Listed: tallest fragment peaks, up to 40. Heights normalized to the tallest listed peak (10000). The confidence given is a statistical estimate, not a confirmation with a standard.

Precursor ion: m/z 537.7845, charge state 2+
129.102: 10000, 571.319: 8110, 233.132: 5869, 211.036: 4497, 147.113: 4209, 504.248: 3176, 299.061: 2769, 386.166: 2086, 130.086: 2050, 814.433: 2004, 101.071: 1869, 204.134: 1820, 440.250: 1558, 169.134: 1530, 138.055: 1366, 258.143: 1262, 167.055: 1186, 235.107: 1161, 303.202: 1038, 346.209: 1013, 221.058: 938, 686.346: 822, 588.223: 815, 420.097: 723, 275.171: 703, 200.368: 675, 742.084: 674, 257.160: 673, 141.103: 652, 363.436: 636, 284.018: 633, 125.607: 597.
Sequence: M(+15.99)LKDPQAQK
Probability: 99%
Not ruled out: none close
Mods: oxidation on M1; Mass error: +0.5 ppm; Taxon: Bacillus subtilis; Precursor neutral mass: 1073.554 Da; Order not shown by the fragments: M1-L2, P5-Q6
Peak assignments: 147.113 (y1+); 275.171 (y2+); 346.209 (y3+); 571.319 (y5+); 686.346 (y6+); 814.433 (y7+); 504.248 (b4+); 129.102 (y1-H2O+); 130.086 (y1-NH3+); 257.160 (y2-H2O+); 258.143 (y2-NH3+); 440.250 (b4-CH4SO+); 233.132 (a2+); 101.071 (imm. Q)

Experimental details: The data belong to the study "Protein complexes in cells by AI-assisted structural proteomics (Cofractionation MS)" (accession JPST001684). The sample was obtained from Bacillus subtilis subsp. subtilis str. 168. Experimental condition: strain: 168. The enzyme used for digestion was trypsin. The instrument was Q Exactive.